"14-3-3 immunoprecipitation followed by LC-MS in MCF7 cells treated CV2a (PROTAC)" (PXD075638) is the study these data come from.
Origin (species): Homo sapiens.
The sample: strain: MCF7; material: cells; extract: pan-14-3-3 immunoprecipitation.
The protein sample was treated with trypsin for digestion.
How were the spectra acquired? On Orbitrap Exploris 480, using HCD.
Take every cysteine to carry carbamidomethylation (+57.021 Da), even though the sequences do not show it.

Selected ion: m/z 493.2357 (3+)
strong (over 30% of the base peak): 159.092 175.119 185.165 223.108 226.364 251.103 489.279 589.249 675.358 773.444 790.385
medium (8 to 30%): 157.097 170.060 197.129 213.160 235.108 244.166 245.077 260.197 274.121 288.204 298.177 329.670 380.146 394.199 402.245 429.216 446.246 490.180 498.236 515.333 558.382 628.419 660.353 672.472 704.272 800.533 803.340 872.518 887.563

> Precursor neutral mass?
1476.685 Da, the result of (m/z minus 1.00728) times 3.

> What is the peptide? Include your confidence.
VPTMCVDWSNIR (almost certain, 99%)

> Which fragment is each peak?
159.092 = imm(W), 175.119 = y1, 197.129 = b2, 274.121 = int. WS, 288.204 = y2, 298.177 = b3, 329.670 = y5-NH3^2+, 402.245 = y3, 429.216 = b4, 489.279 = y4, 490.180 = int. PTMC, 589.249 = b5, 675.358 = y5, 704.272 = int. PTMCVD, 790.385 = y6, 803.340 = b7

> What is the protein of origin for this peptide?
RAF proto-oncogene serine/threonine-protein kinase (RAF1, P04049), residues 180 to 191.